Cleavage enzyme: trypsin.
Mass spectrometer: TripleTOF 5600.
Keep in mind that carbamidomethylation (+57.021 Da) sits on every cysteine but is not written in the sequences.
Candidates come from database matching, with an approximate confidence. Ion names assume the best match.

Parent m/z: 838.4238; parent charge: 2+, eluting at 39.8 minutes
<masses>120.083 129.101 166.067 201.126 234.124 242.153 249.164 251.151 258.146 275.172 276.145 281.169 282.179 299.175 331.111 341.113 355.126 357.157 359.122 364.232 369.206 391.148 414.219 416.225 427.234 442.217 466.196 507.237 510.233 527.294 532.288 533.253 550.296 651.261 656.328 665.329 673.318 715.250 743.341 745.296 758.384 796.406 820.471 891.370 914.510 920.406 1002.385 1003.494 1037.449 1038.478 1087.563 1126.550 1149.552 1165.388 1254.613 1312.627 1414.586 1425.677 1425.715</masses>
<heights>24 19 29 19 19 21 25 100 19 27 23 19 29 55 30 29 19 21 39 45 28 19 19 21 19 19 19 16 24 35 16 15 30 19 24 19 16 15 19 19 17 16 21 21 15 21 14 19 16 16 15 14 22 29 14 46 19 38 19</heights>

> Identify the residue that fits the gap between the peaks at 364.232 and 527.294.
The interval measures 163.062 and matches tyrosine (Y), residue mass 163.063.

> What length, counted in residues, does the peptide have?
The peptide has 13 residues.

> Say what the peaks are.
[(120.083, "Imm-F"), (129.101, "y1-18"), (251.151, "b2"), (258.146, "y2-17"), (275.172, "y2"), (359.122, "QDD internal"), (364.232, "b3"), (510.233, "y8-17^2"), (527.294, "b4"), (532.288, "y4-18"), (550.296, "y4"), (665.329, "y5"), (891.370, "y7-17"), (1126.550, "b9"), (1149.552, "y9"), (1254.613, "b10"), (1312.627, "y10"), (1425.715, "y11")]

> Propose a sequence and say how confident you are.
IHLYIQQDDQFQK
Chance of being right: 99%

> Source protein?
Elongator complex protein 2 (Elp2, Q91WG4), residues 187 to 199; the same sequence is also encoded elsewhere (other genes: 1).